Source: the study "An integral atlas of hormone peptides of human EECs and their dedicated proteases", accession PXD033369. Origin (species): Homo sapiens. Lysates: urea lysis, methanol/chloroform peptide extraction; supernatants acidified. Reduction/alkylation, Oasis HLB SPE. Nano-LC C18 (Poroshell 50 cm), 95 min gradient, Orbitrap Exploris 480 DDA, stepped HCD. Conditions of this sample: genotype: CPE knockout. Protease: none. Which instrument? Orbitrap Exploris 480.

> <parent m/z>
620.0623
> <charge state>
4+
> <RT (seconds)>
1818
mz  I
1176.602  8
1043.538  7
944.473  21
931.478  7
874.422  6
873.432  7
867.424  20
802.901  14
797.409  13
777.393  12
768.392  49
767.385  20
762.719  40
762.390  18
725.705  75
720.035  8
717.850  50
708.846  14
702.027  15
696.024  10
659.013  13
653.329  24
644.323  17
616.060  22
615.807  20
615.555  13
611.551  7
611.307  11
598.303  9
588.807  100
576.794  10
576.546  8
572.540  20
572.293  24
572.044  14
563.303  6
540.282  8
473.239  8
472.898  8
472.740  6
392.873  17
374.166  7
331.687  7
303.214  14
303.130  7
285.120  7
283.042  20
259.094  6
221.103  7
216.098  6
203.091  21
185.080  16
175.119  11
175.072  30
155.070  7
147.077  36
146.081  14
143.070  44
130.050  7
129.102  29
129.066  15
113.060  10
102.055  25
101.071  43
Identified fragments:
ion	m/z
y1 +R	175.119
y2 +K	303.214
y4 +ME	563.303
y5++ +V	331.687
y6 +D	777.393
y9++ +SSK	540.282
y10 +P	1176.602
y10++	588.807
y10+++	392.873
y11++ +E	653.329
y12++ +E	717.850
y13++ +V	767.385
y14++ +A	802.901
y15++ +E	867.424
y16++ +K	931.478
y17+++ +L	659.013
y18+++ +E	702.027
y19+++ +A	725.705
y20+++ +Q	768.392
y20++++	576.546
y21+++ +S	797.409
y21++++	598.303
b2 +SS	175.072
b3 +Q	303.130
b4 +A	374.166
b8	873.432
b9 +A	944.473
b9++	472.740
b10 +V	1043.538
y11-H2O++	644.323
y12-H2O++	708.846
b3-H2O	285.120
a2	147.077
precursor-H2O++++	615.555
precursor-NH3++++	615.807
internal SQ	216.098
internal EE	259.094
imm Q	101.071
imm E	102.055
y20++++ iso1	576.794
precursor-NH3++++ iso1	616.060
Potential peptides:
* SSQAELKEAVEEPSSKDVMEKR (confidence 0.99)
Intensity explained: 69%
Backbone bonds with an ion: 18 of 21
Protein's organism: Homo sapiens
Precursor neutral mass: 2476.220 Da
Order taken from the database: S14-K16, M19-E20